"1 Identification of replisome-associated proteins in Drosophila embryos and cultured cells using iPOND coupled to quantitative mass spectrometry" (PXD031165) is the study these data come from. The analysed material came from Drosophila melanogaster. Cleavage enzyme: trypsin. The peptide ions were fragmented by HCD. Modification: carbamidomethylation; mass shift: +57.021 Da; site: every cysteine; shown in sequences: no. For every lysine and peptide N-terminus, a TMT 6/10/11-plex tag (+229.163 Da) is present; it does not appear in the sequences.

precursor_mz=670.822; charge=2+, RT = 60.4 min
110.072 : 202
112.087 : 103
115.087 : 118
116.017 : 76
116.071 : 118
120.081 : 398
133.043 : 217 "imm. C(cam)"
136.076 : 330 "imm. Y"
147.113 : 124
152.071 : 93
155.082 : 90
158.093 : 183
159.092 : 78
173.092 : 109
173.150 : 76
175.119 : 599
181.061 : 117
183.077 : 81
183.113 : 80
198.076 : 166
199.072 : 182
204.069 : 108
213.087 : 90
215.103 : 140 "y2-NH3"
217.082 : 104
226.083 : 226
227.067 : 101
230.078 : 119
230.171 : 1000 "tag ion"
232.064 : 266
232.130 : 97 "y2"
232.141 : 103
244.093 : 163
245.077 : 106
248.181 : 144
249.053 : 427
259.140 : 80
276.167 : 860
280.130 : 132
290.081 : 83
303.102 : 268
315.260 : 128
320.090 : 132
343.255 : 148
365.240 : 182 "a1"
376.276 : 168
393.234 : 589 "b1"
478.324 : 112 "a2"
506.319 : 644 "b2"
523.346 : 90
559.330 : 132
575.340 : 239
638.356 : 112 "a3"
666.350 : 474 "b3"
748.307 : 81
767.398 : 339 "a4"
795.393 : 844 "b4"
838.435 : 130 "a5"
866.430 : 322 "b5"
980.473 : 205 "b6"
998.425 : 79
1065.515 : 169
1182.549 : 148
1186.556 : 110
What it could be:
- YICEANENV (firm, 99%)
Molecular formula: C54[13C]4H90N13[15N]O20S | Calculated monoisotopic mass: 1339.6281 Da | Explained intensity: 42% | Backbone bonds with an ion: 7 of 8 | Protein's organism: Drosophila melanogaster | Precursor neutral mass: 1339.629 Da